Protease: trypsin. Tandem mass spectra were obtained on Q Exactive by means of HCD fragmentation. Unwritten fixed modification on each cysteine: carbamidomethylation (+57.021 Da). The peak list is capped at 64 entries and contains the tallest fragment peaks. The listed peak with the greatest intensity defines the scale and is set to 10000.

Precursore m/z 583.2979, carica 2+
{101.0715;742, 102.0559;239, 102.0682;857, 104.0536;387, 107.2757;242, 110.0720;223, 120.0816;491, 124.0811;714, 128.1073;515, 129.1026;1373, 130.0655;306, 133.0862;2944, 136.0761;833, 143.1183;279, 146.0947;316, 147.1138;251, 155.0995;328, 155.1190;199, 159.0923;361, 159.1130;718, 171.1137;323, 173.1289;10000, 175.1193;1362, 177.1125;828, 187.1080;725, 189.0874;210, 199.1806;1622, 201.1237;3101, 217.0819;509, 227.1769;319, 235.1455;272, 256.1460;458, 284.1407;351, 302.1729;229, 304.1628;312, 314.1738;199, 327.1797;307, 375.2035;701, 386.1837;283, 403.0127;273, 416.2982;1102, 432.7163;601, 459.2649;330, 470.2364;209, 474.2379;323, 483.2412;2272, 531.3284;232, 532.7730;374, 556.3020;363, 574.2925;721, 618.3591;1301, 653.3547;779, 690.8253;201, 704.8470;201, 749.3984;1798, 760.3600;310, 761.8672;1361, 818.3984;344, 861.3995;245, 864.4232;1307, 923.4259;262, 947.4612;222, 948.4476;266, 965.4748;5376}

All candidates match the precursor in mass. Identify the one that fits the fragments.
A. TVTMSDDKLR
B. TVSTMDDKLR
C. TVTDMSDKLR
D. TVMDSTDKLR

Option C. Matched ions (b and y): 10 for A, 7 for B, 13 for C and 7 for D.

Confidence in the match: 99%
Fragment annotation: 104.0536 imm(M) | 173.1289 a2 | 175.1193 y1 | 189.0874 internal TD-CO | 201.1237 b2 | 217.0819 internal TD | 302.1729 b3 | 375.2035 y6++ | 416.2982 y3 | 432.7163 y7++ | 474.2379 y8-H2O++ | 483.2412 y8++ | 531.3284 y4 | 532.7730 y9++ | 574.2925 precursor-H2O++ | 618.3591 y5 | 749.3984 y6 | 864.4232 y7 | 947.4612 y8-H2O | 948.4476 y8-NH3 | 965.4748 y8